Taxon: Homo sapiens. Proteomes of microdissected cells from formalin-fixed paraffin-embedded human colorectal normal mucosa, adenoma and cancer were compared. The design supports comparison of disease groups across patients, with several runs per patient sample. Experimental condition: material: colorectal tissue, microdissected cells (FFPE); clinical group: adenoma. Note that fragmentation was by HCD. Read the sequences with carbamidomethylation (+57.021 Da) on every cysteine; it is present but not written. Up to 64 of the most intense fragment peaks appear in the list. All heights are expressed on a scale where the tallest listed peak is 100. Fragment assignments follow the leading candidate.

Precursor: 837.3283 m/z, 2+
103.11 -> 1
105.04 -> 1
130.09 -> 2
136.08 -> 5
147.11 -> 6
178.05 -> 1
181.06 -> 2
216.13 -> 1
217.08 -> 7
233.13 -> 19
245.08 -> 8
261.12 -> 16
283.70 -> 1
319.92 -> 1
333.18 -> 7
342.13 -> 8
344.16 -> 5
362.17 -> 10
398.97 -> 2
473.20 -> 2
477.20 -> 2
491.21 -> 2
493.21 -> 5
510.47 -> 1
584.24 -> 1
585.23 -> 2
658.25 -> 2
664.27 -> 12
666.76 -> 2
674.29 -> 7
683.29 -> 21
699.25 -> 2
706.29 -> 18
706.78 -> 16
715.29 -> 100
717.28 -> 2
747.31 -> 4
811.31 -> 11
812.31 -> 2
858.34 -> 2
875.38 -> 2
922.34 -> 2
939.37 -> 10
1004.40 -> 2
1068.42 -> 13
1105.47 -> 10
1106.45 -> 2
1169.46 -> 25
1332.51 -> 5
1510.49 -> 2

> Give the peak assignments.
y12^2 (715.29) | y10 (1169.46) | y12-64^2 (683.29) | internal PY-28 (233.13) | y12-18^2 (706.29) | internal PY (261.12) | y12-17^2 (706.78) | y9 (1068.42) | y6 (664.27) | y7 (811.31) | internal PYT (362.17) | y8 (939.37) | b3 (342.13) | b2 (245.08) | a2 (217.08) | y3 (333.18) | y1 (147.11) | y4 (493.21) | Y immonium (136.08) | internal PYT-18 (344.16) | y11 (1332.51) | y7-64 (747.31) | y8-17 (922.34) | y11^2 (666.76) | internal EPYT (491.21) | b13-17 (1510.49) | y10^2 (585.23) | y1-17 (130.09) | b6-18 (717.28) | y11-17^2 (658.25)

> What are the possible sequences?
DEPYTEQM[Oxidation]GNCGEK, probability 0.99

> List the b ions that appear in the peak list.
b2 and b3.